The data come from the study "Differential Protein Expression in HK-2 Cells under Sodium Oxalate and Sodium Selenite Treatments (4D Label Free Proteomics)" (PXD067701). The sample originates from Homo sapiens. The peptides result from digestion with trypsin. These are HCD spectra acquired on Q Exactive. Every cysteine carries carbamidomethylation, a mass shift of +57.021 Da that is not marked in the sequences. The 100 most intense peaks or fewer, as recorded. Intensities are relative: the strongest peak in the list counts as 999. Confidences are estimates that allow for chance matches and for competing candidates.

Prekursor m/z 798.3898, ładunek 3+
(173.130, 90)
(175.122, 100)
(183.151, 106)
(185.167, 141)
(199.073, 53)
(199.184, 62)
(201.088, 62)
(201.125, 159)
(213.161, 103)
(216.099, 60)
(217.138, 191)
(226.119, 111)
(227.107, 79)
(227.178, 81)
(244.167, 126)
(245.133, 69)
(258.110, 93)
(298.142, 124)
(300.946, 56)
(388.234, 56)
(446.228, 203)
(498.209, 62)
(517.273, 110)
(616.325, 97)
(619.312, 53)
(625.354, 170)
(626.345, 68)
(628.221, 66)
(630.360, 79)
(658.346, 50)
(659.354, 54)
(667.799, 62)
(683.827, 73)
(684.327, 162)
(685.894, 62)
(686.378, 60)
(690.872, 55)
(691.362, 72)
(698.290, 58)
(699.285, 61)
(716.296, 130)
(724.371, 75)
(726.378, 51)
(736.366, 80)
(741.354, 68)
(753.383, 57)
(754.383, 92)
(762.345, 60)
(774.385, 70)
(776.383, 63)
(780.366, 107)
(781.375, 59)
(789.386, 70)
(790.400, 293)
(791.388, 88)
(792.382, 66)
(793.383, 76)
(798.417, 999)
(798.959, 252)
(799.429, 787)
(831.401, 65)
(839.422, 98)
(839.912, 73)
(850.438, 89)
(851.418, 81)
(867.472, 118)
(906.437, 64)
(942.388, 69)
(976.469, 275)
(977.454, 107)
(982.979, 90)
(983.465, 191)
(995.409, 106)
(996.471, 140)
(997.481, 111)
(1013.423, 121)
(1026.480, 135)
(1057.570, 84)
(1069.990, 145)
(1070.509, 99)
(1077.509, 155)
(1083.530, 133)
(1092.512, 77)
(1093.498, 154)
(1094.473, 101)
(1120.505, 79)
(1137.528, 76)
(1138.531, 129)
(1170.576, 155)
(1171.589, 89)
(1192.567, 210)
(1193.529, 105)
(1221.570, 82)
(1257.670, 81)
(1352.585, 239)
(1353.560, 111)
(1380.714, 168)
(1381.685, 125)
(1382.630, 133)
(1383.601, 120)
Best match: QDGSQEAPEAPLSSELEPFHPK
Confidence in the match: 90%
Molecular formula: C104H157N27O38
Error: +12.2 ppm
Intensity explained: 18%
Bond coverage: 9 of 21
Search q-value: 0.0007
Organism: Homo sapiens
Precursor neutral mass: 2392.148 Da
Order not shown by the fragments: Q1-A7, P8-E9, P11-L12, S14-E15, P18-H20, P21-K22
Ions assigned: y5 at 625.354 | y12 at 1380.714 | y10 at 1170.576 | y9 at 1083.530 | b7 at 716.296 | y2 at 244.167 | internal EAP at 298.142 | b10 at 1013.423 | y7 at 867.472 | b10-H2O at 995.409 | y15++ at 839.422 | y6 at 754.383 | y7-NH3 at 850.438 | y10 M+1 at 1171.589 | y6-H2O at 736.366 | b9 at 942.388 | b6-NH3 at 628.221 | prec-H2O+++ at 792.382 | a2 at 216.099 | y12++ at 690.872 | y13++ at 726.378